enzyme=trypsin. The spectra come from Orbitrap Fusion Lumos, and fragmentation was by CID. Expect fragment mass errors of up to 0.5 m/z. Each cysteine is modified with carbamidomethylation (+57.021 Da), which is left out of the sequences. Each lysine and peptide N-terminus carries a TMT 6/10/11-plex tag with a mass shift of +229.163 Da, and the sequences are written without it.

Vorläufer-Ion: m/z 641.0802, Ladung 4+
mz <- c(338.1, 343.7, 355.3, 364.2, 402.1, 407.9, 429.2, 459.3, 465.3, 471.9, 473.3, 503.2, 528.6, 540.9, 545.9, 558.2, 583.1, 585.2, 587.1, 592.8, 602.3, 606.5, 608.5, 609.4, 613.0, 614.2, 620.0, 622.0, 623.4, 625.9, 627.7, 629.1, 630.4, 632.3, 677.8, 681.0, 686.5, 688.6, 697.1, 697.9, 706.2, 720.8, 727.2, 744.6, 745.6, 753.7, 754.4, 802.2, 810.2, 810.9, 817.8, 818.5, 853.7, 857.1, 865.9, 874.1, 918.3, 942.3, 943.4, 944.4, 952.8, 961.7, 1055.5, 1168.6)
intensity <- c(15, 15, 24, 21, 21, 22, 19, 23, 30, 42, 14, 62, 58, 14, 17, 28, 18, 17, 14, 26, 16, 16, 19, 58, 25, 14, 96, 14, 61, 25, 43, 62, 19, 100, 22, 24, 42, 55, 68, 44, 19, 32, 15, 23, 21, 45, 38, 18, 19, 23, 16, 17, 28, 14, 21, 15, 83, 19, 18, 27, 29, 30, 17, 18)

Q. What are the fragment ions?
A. 402.1 is y4, 503.2 is y5 +T, 727.2 is y7 +SH, 364.2 is y7(2+), 528.6 is y10(2+) +QAE, 585.2 is y11(2+) +N, 629.1 is y12(2+) +S, 465.3 is y13(3+) +H, 810.2 is y15(2+) +LI, 429.2 is b2 +AQ, 558.2 is b3 +E, 686.5 is b4 +Q, 942.3 is b6 +QQ, 1168.6 is b8 +LI, 817.8 is b12(2+), 853.7 is b13(2+) +A, 918.3 is b14(2+) +E, 961.7 is b15(2+) +S, 720.8 is b17(3+) +HT, 697.1 is b10(2+) or y13(2+), 753.7 is y14(2+) or b11(2+), 1055.5 is y10 or b7

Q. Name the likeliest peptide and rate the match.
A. AQEQQQLIHSNQAESHTAVGR
Assignment confidence: confident